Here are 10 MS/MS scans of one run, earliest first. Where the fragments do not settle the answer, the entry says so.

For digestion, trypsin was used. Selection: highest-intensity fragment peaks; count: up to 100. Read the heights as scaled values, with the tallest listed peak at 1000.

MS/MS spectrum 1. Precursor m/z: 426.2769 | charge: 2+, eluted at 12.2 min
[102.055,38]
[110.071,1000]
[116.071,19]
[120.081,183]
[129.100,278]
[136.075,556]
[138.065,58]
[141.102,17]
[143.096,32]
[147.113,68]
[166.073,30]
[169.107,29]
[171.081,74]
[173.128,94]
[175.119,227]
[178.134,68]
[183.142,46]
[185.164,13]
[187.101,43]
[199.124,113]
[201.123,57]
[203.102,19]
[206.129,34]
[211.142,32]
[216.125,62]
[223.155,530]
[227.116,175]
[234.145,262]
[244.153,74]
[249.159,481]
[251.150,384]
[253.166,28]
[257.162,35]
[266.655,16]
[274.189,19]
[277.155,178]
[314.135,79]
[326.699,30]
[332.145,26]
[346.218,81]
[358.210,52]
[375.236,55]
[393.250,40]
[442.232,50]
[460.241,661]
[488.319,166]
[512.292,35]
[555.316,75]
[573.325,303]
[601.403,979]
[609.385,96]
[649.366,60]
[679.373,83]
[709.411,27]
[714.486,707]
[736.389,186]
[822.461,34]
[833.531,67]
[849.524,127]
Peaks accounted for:
110.071 → imm H
173.128 → int TV-CO
175.119 → y1
201.123 → int TV
223.155 → a2
251.150 → b2
257.162 → y2-NH3
274.189 → y2
358.210 → y3-NH3
375.236 → y3
488.319 → y4
601.403 → y5
714.486 → y6
Proposed sequence: HLILTVR
Confidence: 0.80
Next best: HLIITVR - 0.15
Mass alone cannot separate the I and L versions.
Observed mass: 850.539 Da

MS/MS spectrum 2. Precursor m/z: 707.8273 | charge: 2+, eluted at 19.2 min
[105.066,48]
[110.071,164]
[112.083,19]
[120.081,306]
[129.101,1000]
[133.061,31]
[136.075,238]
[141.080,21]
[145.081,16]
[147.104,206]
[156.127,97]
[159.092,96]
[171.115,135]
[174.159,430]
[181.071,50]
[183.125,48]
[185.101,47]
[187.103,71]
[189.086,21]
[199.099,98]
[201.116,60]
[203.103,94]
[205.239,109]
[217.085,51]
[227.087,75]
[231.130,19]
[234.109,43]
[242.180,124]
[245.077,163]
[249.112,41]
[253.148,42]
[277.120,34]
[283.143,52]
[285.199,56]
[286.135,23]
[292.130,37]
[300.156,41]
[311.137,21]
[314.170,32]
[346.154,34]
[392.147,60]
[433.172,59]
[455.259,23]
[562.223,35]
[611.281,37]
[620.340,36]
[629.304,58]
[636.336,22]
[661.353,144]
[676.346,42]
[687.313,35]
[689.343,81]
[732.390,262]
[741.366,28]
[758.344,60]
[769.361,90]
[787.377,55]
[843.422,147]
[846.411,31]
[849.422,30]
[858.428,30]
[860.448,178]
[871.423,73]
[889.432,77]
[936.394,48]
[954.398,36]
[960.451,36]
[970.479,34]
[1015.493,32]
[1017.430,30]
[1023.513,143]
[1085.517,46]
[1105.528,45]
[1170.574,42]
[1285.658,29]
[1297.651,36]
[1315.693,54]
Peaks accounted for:
120.081 → imm F
129.101 → y1-H2O
136.075 → imm Y
217.085 → a2
245.077 → b2
300.156 → int EGI
392.147 → b3
661.353 → y6
732.390 → y7
843.422 → y8-NH3
860.448 → y8
1023.513 → y9
1170.574 → y10
Proposed sequence: EDFYQASQEGIK
Confidence: 0.90
PTMs: none
Theoretical neutral mass: 1413.6412 Da
Observed mass: 1413.640 Da

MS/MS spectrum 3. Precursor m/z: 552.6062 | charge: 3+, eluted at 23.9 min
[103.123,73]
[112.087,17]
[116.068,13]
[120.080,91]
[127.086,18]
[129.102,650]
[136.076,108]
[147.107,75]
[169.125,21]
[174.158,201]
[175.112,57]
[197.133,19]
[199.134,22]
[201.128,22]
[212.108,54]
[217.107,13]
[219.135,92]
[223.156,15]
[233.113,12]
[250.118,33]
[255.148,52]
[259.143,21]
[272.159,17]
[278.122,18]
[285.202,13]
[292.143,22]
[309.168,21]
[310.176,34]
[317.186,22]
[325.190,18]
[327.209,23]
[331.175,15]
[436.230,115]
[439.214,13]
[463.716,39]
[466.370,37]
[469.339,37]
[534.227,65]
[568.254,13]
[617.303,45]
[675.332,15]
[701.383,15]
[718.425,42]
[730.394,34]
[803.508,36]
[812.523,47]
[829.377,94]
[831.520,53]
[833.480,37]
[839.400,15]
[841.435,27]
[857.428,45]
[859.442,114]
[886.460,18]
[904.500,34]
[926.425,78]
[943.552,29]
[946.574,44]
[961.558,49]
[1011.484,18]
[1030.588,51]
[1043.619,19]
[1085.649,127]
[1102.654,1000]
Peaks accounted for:
120.080 → imm F
129.102 → y1-H2O
136.076 → imm Y
250.118 → a2
310.176 → y2
439.214 → y3
463.716 → y8++
568.254 → y4
617.303 → b5
730.394 → b6
829.377 → y7
926.425 → y8
Proposed sequence: NYKPNLPGGFEEYK
Confidence: 0.90
PTMs: none
Theoretical neutral mass: 1654.7991 Da
Observed mass: 1654.797 Da

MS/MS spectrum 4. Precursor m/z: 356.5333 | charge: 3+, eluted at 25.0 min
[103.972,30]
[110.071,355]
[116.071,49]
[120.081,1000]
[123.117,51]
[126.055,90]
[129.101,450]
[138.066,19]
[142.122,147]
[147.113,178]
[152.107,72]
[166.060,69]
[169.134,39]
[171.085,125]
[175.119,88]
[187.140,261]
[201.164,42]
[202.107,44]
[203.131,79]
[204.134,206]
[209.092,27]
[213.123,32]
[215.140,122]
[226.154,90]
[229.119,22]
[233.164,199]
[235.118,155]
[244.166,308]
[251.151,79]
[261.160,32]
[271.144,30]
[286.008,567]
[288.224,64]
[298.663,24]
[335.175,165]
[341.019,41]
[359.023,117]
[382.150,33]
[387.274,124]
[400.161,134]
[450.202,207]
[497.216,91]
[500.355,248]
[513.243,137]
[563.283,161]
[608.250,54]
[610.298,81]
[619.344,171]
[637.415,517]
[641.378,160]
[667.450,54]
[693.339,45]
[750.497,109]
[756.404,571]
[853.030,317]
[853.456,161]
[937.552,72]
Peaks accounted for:
110.071 → imm H
120.081 → imm F
129.101 → y1-H2O
147.113 → y1
215.140 → b2
226.154 → y2-H2O
244.166 → y2
298.663 → b5++
400.161 → int HFD
497.216 → int PHFD
513.243 → int HFDL
610.298 → int PHFDL
619.344 → y5
693.339 → b6-H2O
756.404 → y6
853.456 → y7
Proposed sequence: LTPHFDLPK
Confidence: 0.99
PTMs: none
Theoretical neutral mass: 1066.5811 Da
Observed mass: 1066.578 Da

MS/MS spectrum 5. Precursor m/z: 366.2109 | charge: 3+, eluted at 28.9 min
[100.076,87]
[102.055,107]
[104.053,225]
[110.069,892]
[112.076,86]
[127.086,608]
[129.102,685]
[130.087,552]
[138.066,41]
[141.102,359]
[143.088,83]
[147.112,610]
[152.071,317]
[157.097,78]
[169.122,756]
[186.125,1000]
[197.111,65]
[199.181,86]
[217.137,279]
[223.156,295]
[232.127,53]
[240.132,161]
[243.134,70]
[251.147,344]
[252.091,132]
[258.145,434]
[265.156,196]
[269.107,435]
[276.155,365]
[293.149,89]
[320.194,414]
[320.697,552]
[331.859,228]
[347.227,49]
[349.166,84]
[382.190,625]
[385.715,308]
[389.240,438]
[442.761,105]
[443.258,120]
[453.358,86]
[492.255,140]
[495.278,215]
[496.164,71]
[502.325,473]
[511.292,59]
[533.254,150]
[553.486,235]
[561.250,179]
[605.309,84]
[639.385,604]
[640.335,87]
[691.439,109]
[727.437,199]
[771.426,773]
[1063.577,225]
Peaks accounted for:
102.055 → imm E
104.053 → imm M
110.069 → imm H
129.102 → y1-H2O
130.087 → y1-NH3
147.112 → y1
186.125 → a2
258.145 → y2-H2O
276.155 → y2
320.194 → y5++
382.190 → int LMH
385.715 → y6++
389.240 → y3
495.278 → int LMHI
502.325 → y4
639.385 → y5
Proposed sequence: NVLMHIIEK
Confidence: 0.99
PTMs: none
Theoretical neutral mass: 1095.6111 Da
Observed mass: 1095.611 Da

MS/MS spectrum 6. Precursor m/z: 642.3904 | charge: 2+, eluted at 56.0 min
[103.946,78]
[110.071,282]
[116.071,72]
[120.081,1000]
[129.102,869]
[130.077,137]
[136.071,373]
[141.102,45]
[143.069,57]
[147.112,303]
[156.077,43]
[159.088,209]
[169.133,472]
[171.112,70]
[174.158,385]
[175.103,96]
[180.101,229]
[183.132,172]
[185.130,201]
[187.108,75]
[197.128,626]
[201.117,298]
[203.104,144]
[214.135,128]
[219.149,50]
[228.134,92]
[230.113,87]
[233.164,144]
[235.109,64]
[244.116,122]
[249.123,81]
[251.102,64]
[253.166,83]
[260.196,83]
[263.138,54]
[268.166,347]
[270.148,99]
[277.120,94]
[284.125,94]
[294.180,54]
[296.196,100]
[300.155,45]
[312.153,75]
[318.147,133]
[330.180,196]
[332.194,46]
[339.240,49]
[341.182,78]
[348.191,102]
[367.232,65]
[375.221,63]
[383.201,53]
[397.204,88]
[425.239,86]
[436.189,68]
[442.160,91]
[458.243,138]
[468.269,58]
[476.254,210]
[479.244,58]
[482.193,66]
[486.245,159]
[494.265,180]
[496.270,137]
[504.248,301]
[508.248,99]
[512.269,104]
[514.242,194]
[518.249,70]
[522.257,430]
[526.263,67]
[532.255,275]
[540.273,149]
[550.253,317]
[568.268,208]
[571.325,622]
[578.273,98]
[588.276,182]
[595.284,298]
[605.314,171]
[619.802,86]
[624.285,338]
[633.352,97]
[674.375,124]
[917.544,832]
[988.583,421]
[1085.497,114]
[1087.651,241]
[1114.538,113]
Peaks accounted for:
120.081 → imm F
129.102 → y1-H2O
147.112 → y1
169.133 → a2
197.128 → b2
260.196 → y2
268.166 → int PVA
296.196 → b3
339.240 → a4
367.232 → b4
917.544 → y8
988.583 → y9
1087.651 → y10
Proposed sequence: VPVAPSIVNFIK
Confidence: 0.90
PTMs: none
Theoretical neutral mass: 1282.7649 Da
Observed mass: 1282.766 Da

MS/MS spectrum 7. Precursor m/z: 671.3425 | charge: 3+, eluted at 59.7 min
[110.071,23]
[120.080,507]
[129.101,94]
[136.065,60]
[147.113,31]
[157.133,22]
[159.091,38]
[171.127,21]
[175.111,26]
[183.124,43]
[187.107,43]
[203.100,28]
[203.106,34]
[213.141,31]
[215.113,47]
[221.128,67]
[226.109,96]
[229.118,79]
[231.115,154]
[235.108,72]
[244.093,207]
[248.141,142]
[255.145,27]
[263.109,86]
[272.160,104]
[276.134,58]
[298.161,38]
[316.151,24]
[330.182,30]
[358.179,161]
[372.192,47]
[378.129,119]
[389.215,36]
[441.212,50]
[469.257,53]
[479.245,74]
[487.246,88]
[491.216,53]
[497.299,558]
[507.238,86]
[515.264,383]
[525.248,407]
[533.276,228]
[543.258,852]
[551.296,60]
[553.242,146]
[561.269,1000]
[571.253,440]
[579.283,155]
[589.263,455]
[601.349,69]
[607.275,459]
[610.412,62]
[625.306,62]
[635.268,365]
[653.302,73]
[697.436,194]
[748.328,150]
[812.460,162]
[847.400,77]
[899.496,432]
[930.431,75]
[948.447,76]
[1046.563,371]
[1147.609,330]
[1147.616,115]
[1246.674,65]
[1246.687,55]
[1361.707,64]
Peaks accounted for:
120.080 → imm F
248.141 → a2
255.145 → y2-NH3
276.134 → b2
316.151 → int DVT
372.192 → b3-NH3
378.129 → int DFD
389.215 → b3
491.216 → int LDFD
697.436 → y6
748.328 → b6-H2O
812.460 → y7
847.400 → b7-H2O
899.496 → y8
948.447 → b8-H2O
1046.563 → y9
1147.609 → y10
1246.674 → y11
1361.707 → y12
Proposed sequence: QFLDFDVTFSDSLPKPR
Confidence: 0.99
PTMs: none
Theoretical neutral mass: 2011.0051 Da
Observed mass: 2011.006 Da

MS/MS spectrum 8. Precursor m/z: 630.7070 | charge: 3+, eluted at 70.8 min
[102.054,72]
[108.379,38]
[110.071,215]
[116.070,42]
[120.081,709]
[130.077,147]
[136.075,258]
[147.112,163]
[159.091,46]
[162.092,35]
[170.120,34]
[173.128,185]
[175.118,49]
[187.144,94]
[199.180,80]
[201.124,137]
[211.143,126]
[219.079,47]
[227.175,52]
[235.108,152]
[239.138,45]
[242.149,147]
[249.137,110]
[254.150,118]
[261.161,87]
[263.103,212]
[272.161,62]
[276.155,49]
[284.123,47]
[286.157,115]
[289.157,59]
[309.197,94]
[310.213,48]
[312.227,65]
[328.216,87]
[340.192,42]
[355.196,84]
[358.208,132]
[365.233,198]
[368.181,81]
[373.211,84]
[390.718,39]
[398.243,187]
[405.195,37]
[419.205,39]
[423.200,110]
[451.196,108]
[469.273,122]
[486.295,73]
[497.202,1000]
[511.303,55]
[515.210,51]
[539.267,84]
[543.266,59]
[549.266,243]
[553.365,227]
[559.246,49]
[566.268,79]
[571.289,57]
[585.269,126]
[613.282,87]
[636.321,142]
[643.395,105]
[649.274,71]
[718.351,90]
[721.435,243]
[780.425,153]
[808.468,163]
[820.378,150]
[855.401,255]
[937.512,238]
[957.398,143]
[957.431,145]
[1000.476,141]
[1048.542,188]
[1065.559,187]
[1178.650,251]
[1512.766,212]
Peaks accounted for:
102.054 → imm E
110.071 → imm H
147.112 → y1
173.128 → a2
201.124 → b2
254.150 → b3-H2O
272.161 → b3
373.211 → int SALT
486.295 → b5
511.303 → y4
721.435 → y6
808.468 → y7
937.512 → y8
1048.542 → y9-NH3
1065.559 → y9
1178.650 → y10
Proposed sequence: ISALTLLLQESPLHNIK
Confidence: 0.98
PTMs: none
Theoretical neutral mass: 1889.0986 Da
Observed mass: 1889.099 Da

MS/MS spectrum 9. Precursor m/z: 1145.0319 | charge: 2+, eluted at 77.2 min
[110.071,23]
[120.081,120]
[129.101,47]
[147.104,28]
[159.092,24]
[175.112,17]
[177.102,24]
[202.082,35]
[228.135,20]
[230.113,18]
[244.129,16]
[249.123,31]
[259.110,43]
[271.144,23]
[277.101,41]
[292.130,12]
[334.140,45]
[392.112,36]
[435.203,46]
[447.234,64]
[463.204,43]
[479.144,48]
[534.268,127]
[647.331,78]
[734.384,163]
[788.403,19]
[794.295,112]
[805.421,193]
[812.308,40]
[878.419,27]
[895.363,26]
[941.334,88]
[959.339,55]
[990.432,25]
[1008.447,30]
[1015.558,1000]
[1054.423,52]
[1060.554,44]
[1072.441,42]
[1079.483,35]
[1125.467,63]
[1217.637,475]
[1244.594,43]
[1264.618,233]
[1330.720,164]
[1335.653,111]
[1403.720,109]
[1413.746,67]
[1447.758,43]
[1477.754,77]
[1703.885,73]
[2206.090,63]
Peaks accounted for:
120.081 → imm F
129.101 → y1-H2O
159.092 → imm W
202.082 → int SGG
249.123 → a2
259.110 → b2-H2O
292.130 → int GFS
334.140 → b3
392.112 → int DEM[Oxidation]
447.234 → y4
463.204 → int M[Oxidation]IAM
479.144 → int SDEM[Oxidation]
534.268 → y5
734.384 → y7
794.295 → b7-H2O
805.421 → y8
812.308 → b7
941.334 → b8-H2O
959.339 → b8
1015.558 → y10
1054.423 → b9-H2O
1217.637 → y12
1330.720 → y13
1477.754 → y14
Proposed sequence: EFGFSDEM[Oxidation]IAMPIASLSGGWK
Confidence: 0.90
PTMs: oxidation on M8
Theoretical neutral mass: 2288.0493 Da
Observed mass: 2288.049 Da

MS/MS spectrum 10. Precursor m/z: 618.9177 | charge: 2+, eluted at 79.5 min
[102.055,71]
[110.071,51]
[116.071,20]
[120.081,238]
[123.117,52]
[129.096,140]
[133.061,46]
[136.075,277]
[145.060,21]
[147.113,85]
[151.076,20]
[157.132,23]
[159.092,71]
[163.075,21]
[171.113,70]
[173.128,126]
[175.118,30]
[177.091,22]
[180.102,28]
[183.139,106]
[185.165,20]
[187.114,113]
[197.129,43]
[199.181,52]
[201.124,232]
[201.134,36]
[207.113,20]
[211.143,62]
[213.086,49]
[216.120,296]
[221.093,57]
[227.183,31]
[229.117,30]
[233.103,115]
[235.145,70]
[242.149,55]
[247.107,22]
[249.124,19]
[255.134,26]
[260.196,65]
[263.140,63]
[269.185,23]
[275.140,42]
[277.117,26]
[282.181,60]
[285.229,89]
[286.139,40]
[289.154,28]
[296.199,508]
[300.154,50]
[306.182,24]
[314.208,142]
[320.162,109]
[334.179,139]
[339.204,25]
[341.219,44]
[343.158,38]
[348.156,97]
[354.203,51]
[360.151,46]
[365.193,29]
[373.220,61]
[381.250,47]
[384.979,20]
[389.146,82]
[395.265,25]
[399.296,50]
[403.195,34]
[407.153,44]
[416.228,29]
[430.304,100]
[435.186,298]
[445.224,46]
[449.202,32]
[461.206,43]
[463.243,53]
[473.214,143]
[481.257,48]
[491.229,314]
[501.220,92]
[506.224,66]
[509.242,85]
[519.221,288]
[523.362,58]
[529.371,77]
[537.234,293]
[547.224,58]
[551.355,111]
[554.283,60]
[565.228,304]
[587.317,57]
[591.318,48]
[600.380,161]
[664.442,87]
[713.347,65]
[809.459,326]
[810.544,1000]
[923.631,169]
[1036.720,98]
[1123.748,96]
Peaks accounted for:
147.113 → y1
173.128 → a2
201.124 → b2
260.196 → y2
282.181 → int PIA
296.199 → b3-H2O
314.208 → b3
341.219 → int IAVG
381.250 → int PIAV
395.265 → int LPIA
430.304 → y4
529.371 → y5
551.355 → int PIAVGL
810.544 → y8
923.631 → y9
1036.720 → y10
1123.748 → y11
Proposed sequence: LSILPIAVGLLK
Confidence: 0.50
Next best: ISILPIAVGLLK - 0.50
Mass alone cannot separate the I and L versions.
Observed mass: 1235.821 Da